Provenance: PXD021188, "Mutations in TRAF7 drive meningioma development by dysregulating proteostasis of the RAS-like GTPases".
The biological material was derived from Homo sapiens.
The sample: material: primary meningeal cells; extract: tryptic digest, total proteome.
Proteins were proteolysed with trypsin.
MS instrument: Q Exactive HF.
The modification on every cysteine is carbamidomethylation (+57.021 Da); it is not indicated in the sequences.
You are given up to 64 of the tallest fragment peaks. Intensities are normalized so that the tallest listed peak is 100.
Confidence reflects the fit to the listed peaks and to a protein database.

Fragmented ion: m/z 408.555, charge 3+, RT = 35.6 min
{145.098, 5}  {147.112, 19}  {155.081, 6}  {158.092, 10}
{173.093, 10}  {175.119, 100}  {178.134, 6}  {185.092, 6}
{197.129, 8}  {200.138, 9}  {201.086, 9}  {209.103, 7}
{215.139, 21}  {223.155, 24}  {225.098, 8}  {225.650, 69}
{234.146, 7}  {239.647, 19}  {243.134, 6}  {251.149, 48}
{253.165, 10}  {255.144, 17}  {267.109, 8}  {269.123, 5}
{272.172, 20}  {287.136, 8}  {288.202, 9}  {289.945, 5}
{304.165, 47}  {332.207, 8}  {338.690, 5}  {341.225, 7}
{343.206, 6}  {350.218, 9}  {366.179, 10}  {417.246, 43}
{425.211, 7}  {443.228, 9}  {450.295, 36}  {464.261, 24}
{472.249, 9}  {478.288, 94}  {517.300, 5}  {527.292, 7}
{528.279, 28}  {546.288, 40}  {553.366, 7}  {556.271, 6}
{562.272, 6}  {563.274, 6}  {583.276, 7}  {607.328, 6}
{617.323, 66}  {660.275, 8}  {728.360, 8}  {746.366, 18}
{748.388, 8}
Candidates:
* IRAHEAELER (very high)
Mods: none
Elemental formula: C51H86N18O17
Calculated mass: 1222.6418 Da
Explained intensity: 59%
Backbone bonds with an ion: 7 of 9
Protein match: Rho GTPase-activating protein 10 (ARHGAP10, A1A4S6)
Species: Homo sapiens
Assigned peaks:
| m/z | ion |
|---|---|
| 158.092 | y1-NH3 |
| 173.093 | int EA-CO |
| 175.119 | y1 |
| 201.086 | int EA |
| 209.103 | int AH |
| 215.139 | int EL-CO |
| 239.647 | b4++ |
| 243.134 | int EL |
| 253.165 | b2-NH3 |
| 267.109 | int HE |
| 287.136 | y2-NH3 |
| 304.165 | y2 |
| 341.225 | b3 |
| 417.246 | y3 |
| 450.295 | a4 |
| 478.288 | b4 |
| 528.279 | y4-H2O |
| 546.288 | y4 |
| 607.328 | b5 |
| 617.323 | y5 |
| 728.360 | y6-H2O |
| 746.366 | y6 |